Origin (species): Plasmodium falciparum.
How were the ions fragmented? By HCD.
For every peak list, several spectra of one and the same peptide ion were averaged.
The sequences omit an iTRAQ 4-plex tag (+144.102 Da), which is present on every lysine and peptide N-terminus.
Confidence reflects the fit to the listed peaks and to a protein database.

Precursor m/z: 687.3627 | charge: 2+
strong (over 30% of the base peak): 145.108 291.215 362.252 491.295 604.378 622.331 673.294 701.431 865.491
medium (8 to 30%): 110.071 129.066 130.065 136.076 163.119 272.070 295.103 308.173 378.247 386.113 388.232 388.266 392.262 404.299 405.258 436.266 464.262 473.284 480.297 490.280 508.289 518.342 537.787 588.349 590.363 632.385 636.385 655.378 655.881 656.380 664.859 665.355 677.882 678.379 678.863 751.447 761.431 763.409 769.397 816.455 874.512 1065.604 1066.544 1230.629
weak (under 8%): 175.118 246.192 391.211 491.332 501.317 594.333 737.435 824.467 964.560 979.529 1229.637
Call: YSYDLSNVIR
Conf.: 99%
PTMs: only the fixed ones; Stretches of unproven order: N7-I9
Matched peaks: 136.076 imm(Y), 145.108 cleaved tag, 175.118 y1, 308.173 b1, 501.317 y4, 588.349 y5, 673.294 b4, 678.863 prec-NH3 2+, 701.431 y6, 816.455 y7, 979.529 y8, 1066.544 y9